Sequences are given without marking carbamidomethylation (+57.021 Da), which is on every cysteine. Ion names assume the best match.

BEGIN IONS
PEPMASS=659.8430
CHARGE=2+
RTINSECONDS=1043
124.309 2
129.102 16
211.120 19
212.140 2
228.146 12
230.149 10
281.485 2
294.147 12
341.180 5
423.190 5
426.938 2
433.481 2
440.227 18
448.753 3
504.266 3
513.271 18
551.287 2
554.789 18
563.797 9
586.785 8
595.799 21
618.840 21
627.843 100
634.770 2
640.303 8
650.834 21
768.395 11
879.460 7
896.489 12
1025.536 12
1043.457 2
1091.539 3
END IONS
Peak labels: 129.102 y1-H2O | 211.120 b2-NH3 | 228.146 b2 | 230.149 y2-CH4SO | 294.147 y2 | 423.190 y3 | 440.227 b4 | 448.753 b8²⁺ | 504.266 b9-H2O²⁺ | 513.271 b9²⁺ | 551.287 y4 | 586.785 b10²⁺ | 627.843 precursor-CH4SO²⁺ | 640.303 b6 | 650.834 precursor-H2O²⁺ | 768.395 b7 | 879.460 y7 | 896.489 b8 | 1025.536 b9 | 1091.539 y9
Call: ARPDAEKKEM(+15.99)K
Confidence in the match: 99%
Chemical formula: C54H95N17O19S | Precursor mass error: +0.3 ppm | Bonds covered: 7 of 10 | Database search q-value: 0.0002 | From protein: Actin-related protein 2/3 complex subunit 2 (ARPC2, O15144) | Protein positions: 280-290 | Measured neutral mass: 1317.671 Da | Residues whose order the peaks leave open: A1-R2, P3-D4, A5-E6

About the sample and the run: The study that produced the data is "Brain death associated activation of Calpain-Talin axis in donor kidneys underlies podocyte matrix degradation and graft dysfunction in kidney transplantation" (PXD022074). Organism of origin: Homo sapiens. The sample: run type: fraction series; material: kidney cortex biopsy, pooled; fraction: gel slice 17. The digestion used trypsin. Analysis was carried out on Q Exactive HF.